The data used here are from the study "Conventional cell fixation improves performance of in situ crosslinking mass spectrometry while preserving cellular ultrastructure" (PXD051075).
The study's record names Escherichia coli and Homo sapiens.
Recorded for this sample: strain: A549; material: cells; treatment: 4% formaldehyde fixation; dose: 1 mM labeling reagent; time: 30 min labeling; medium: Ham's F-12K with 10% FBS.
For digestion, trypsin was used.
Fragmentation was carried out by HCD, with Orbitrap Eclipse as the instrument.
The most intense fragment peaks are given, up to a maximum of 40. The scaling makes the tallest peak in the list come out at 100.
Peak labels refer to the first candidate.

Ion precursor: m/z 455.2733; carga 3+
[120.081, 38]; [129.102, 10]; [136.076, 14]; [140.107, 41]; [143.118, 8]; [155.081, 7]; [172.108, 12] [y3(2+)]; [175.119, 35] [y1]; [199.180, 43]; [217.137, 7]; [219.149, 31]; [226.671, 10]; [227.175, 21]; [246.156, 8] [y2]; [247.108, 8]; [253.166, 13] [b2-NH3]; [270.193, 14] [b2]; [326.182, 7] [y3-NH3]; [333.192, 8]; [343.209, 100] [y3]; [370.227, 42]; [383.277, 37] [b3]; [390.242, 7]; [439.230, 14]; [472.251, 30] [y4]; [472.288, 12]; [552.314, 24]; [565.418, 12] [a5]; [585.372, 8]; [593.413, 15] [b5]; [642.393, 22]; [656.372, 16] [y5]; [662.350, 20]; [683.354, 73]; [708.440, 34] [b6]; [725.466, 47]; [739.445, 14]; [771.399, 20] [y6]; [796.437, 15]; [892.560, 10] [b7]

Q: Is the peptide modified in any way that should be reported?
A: Yes (propionylation on K7).

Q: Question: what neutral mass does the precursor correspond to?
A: Computed: 1362.798 Da. Method: (m/z − 1.00728) × 3.

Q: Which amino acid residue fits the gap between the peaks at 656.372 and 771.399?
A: The two peaks differ by 115.027; this matches aspartate (D), residue mass 115.027.

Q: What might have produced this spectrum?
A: LRLPLDK(prop)EPAR [strong, 90%]

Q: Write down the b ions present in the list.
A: b2, b3, b5, b6 and b7.

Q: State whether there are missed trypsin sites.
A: missed=1; after R2.

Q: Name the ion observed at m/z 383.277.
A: The peak at m/z 383.277 is the ion b3, which here means the first 3 residues (LRL), charge 1+.